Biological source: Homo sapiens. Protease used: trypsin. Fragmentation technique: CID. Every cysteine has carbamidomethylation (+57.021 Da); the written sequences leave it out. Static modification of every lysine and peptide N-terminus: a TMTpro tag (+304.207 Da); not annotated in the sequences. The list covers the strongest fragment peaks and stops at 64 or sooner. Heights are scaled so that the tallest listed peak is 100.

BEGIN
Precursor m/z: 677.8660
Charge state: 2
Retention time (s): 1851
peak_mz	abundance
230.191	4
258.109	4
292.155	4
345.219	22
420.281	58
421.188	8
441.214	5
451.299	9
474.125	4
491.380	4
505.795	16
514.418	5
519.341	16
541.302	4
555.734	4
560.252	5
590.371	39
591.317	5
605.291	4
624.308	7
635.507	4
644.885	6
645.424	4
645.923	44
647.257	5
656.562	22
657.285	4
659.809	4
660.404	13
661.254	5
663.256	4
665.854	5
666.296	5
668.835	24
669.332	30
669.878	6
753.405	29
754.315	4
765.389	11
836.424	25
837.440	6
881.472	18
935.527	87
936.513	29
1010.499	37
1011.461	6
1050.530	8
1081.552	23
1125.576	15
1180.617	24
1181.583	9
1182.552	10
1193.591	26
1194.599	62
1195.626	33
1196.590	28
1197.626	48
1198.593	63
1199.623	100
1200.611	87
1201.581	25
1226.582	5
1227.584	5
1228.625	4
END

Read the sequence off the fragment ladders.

Since the precursor at m/z 677.8660 has charge 2+, its neutral mass is 1353.717 Da.

Starting from water plus a proton (19.018), the y series reads from the C-terminus:
y(n) 345.219: +326.201 = a gap that this step does not resolve
y(n) 765.389: +420.170 = a gap that this step does not resolve
y(n) 836.424: +71.035 = A
The last y ion falls 518.30 short of MH+, which corresponds to perhaps D + V, after taking off the terminal +304.21 (order unknown)

b ions in order from the N-terminus, measured from a proton (1.007):
b(n) 753.405: +752.398 = a gap that this step does not resolve
b(n) 881.472: +128.067 = Q
b(n) 1010.499: +129.027 = E
b(n) 1081.552: +71.053 = A
b(n) 1180.617: +99.065 = V
Remainder from the last b ion to MH+ minus water: 156.10 = R

The complement of y 765.389 lies 163.06 from b 753.405: Y

From these steps alone: <gap 518.30>AYQEAVR.

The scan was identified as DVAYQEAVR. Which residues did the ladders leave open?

Gap 518.30 -> (tmtpro)-DV (518.303)
The peptide's calculated mass is 1353.721 Da.

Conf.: high, 99%
Assignments: 1010.499 b6; 753.405 b4; 836.424 y7; 1180.617 b8; 1081.552 b7; 345.219 y3; 881.472 b5; 765.389 y6; 837.440 y7 M+1